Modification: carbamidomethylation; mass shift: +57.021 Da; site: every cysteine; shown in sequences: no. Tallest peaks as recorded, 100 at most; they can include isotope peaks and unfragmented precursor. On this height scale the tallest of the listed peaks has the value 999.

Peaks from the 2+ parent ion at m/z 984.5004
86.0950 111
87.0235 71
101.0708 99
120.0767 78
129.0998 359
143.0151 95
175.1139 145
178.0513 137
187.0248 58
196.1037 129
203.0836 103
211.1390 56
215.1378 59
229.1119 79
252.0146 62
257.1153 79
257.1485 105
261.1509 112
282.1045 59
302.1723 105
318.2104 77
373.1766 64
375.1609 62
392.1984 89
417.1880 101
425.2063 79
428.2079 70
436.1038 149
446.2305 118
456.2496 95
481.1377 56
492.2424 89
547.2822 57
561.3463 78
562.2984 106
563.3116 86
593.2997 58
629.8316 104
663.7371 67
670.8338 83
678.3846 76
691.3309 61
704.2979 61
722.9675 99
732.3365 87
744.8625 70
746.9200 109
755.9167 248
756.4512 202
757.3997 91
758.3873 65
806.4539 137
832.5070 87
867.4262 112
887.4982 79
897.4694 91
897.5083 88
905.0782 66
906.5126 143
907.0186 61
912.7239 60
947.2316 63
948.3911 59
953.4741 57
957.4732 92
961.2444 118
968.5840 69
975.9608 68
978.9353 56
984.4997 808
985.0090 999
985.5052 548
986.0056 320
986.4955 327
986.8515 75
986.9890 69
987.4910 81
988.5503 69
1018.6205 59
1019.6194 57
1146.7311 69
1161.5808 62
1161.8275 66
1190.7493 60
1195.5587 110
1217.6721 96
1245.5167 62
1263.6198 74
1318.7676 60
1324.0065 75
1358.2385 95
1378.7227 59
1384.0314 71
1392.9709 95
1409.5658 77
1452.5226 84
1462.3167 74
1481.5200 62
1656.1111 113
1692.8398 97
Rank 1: FKSETITEEELVGLMNK - 90%
PTMs: none
Formula: C86H142N20O30S
Monoisotopic mass: 1966.9921 Da
Mass error: -3.0 ppm
Bond coverage: 7 of 16
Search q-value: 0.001
Ions assigned: Imm-L/I 86.0950 | y2 261.1509 | y3 392.1984 | b4 492.2424 | y5 562.2984 | b5 593.2997 | parent++ 984.4997 | parent++ isotope 985.0090 | parent++ 2nd isotope 985.5052 | parent++ 3rd isotope 986.0056 | y10 1161.5808 | y15 1692.8398

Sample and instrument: This one is from Sus scrofa domesticus. Cleavage enzyme: trypsin. Spectra were acquired by CID fragmentation.